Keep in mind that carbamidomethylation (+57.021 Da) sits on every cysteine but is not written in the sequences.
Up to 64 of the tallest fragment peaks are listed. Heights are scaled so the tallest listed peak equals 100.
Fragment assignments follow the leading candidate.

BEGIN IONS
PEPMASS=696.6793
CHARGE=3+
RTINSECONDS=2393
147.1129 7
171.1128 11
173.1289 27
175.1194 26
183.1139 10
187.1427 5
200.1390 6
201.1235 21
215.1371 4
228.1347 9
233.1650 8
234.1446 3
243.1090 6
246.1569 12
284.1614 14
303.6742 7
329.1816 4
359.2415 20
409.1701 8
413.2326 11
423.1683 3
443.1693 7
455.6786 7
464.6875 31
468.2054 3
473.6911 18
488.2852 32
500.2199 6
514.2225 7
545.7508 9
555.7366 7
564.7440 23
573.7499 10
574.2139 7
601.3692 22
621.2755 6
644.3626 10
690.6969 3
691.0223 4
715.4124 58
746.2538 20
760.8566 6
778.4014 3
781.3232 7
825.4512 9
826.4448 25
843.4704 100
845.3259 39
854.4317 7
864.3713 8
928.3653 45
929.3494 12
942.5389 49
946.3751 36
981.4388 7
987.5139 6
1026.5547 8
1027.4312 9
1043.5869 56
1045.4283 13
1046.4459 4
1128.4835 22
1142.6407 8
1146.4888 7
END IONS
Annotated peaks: 175.1194: y1 +R | 246.1569: y2 +A | 359.2415: y3 +I | 488.2852: y4 +E | 601.3692: y5 +L | 715.4124: y6 +N | 843.4704: y7 +Q | 942.5389: y8 +V | 1043.5869: y9 +T | 1142.6407: y10 +V | 443.1693: b4 | 574.2139: b5 +M | 746.2538: b7 +GD | 845.3259: b8 +V | 423.1683: b8^2+ | 946.3751: b9 +T | 473.6911: b9^2+ | 1146.4888: b11 +VT | 573.7499: b11^2+ | 825.4512: y7-H2O | 826.4448: y7-NH3 | 413.2326: y7-H2O^2+ | 1026.5547: y9-NH3 | 928.3653: b9-H2O | 464.6875: b9-H2O^2+ | 1027.4312: b10-H2O | 514.2225: b10-H2O^2+ | 1128.4835: b11-H2O | 564.7440: b11-H2O^2+ | 173.1289: internal-VT-CO | 183.1139: internal-VT-H2O | 200.1390: internal-VQ-CO | 201.1235: internal-VT | 228.1347: internal-VQ | 243.1090: internal-QN | 329.1816: internal-TVQ
Putative peptide: M(ox)TGHMGDVTVTVQNLEIAR (prob. 0.55); MTGHM(ox)GDVTVTVQNLEIAR (prob. 0.45)
Localization is not certain.

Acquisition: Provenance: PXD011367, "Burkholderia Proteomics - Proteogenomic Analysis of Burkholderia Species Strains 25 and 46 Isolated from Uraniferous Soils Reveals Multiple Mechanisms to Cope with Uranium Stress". Organism: Burkholderia sp. H5.7(2011). Experimental condition: strain: SRS-46; genome: SAMN08567954; material: cells; treatment: uranyl nitrate; dose: 1000 µM uranium; time: 1 day; medium: 4 M medium with 0.04% yeast extract. The digestion used trypsin. Mass spectrometer: Q Exactive.